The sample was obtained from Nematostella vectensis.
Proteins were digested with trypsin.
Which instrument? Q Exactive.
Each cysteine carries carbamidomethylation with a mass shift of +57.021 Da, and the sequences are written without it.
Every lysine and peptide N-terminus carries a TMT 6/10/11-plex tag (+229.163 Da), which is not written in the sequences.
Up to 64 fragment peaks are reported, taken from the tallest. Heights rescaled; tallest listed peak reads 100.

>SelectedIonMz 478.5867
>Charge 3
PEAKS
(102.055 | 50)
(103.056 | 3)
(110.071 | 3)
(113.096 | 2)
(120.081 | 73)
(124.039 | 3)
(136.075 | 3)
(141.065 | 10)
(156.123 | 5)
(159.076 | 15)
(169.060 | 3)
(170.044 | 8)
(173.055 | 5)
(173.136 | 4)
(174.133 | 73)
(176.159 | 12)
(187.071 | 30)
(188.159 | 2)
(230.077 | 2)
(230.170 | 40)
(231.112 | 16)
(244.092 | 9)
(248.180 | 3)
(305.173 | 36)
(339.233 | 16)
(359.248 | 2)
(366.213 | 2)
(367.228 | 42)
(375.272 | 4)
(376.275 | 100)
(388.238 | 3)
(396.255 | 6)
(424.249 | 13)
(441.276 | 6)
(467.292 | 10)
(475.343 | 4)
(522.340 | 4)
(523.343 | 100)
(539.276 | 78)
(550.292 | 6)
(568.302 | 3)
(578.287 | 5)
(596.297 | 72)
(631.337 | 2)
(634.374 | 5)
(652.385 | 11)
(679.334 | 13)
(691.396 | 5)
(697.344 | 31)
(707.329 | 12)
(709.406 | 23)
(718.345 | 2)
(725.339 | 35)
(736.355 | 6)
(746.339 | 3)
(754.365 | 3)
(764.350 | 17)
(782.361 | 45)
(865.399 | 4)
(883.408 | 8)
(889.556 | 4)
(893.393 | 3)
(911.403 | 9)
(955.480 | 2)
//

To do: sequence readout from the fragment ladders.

With m/z 478.5867 and charge 3+, the precursor has a neutral mass of 1432.738 Da.

y series (read from the C-terminus; start 19.018, water plus a proton):
y1 376.275: +357.257 = K(+229.16)
y2 523.343: +147.068 = F
y3 652.385: +129.042 = E
y4 709.406: +57.021 = G
How far from the last y ion to MH+? 724.34 = a gap that this step does not resolve

The b ladder begins at 1.007 (a proton) and is read from the N-terminus:
b1 367.228: +366.221 = H with the terminal +229.16
b2 424.249: +57.021 = G
b3 539.276: +115.027 = D
b4 596.297: +57.021 = G
b5 725.339: +129.042 = E
b6 782.361: +57.022 = G
b7 911.403: +129.042 = E
From the last b ion up to MH+ less water: 504.33 = possibly F + K(+229.16)

For the matched peptide, HGDGEGEFK, the calculated mass is 1432.735 Da.

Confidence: 99%
Peak labels: 376.275 is y1; 523.343 is y2; 652.385 is y3; 709.406 is y4; 367.228 is b1; 424.249 is b2; 539.276 is b3; 596.297 is b4; 725.339 is b5; 782.361 is b6; 911.403 is b7; 359.248 is y1-NH3; 634.374 is y3-H2O; 691.396 is y4-H2O; 578.287 is b4-H2O; 707.329 is b5-H2O; 764.350 is b6-H2O; 893.393 is b7-H2O; 339.233 is a1; 396.255 is a2; 568.302 is a4; 697.344 is a5; 754.365 is a6; 883.408 is a7; 159.076 is int. GE-CO; 169.060 is int. GE-H2O; 173.055 is int. GD; 187.071 is int. GE; 230.077 is int. GDG; 244.092 is int. GEG; 102.055 is Imm-E; 110.071 is Imm-H; 120.081 is Imm-F; 230.170 is cleaved tag